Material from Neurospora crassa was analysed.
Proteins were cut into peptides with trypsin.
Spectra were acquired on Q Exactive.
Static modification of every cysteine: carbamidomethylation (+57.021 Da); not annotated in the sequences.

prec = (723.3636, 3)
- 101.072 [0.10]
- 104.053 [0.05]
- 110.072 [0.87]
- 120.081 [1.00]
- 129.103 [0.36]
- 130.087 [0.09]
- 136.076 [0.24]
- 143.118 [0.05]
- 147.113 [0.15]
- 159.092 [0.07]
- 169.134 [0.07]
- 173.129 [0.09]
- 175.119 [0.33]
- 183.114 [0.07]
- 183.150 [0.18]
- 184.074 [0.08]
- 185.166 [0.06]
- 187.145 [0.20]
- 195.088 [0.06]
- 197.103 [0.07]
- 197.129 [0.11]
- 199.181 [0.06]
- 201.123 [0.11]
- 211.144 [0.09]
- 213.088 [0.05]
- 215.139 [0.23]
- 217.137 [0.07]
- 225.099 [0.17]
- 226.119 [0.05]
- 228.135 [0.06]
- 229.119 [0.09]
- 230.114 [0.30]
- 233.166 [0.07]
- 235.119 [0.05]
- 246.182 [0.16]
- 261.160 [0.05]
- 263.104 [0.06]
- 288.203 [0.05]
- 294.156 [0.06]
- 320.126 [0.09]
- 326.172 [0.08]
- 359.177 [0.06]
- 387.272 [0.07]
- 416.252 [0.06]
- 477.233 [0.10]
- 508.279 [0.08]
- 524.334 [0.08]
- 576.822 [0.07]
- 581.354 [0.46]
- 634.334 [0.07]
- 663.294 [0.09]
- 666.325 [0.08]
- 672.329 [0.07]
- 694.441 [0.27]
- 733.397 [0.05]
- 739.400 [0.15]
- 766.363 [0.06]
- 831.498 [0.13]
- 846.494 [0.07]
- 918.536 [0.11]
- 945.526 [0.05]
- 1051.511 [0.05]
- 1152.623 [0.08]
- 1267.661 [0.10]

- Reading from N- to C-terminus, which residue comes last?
  R = arginine.

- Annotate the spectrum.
  110.07 is H immonium, 120.08 is F immonium, 175.12 is y1, 183.15 is int. PI-CO, 195.09 is int. GH, 197.10 is int. SH-CO, 201.12 is int. ID-CO, 211.14 is int. PI, 225.10 is int. SH, 229.12 is int. ID, 235.12 is int. HP, 263.10 is int. DF, 288.20 is y2, 294.16 is int. GHV, 320.13 is b3, 326.17 is int. PID, 387.27 is y3, 416.25 is y7 2+, 524.33 is y4, 576.82 is y10 2+, 581.35 is y5, 634.33 is y11 2+, 694.44 is y6, 739.40 is y13 2+, 831.50 is y7, 918.54 is y8, 1152.62 is y10, 1267.66 is y11

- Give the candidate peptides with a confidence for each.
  {"GDFFSHPIDSFSHLGHVIR": "99%"}